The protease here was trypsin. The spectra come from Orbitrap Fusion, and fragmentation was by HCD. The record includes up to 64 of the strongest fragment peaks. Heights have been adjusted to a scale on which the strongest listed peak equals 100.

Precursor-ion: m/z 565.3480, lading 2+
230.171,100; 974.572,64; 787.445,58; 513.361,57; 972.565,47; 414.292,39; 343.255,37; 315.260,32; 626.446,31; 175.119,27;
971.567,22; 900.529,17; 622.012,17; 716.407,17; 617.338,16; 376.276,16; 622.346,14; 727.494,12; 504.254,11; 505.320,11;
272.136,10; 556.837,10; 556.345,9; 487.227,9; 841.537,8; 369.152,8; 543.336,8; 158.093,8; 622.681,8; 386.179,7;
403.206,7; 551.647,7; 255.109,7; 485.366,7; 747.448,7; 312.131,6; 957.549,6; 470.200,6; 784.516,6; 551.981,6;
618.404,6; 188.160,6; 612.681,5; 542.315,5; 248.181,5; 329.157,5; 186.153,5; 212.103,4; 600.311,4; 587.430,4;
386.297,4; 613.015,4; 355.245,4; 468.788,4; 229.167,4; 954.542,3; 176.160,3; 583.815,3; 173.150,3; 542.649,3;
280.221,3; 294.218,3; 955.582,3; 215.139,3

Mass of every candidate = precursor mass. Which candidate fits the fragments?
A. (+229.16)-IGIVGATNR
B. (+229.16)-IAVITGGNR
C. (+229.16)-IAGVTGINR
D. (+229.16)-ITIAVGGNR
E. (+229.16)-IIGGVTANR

(+229.16)-IAVITGGNR, candidate B.

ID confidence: confident
Labelled peaks:
158.09 → y1-17
175.12 → y1
215.14 → internal IT
230.17 → tag ion
272.14 → y2-17
315.26 → a1
329.16 → y3-17
343.26 → b1
386.18 → y4-17
386.30 → a2
403.21 → y4
414.29 → b2
485.37 → a3
487.23 → y5-17
504.25 → y5
513.36 → b3
556.35 → prec-18(2+)
556.84 → prec-17(2+)
600.31 → y6-17
617.34 → y6
626.45 → b4
716.41 → y7
727.49 → b5
784.52 → b6
787.45 → y8
841.54 → b7
955.58 → b8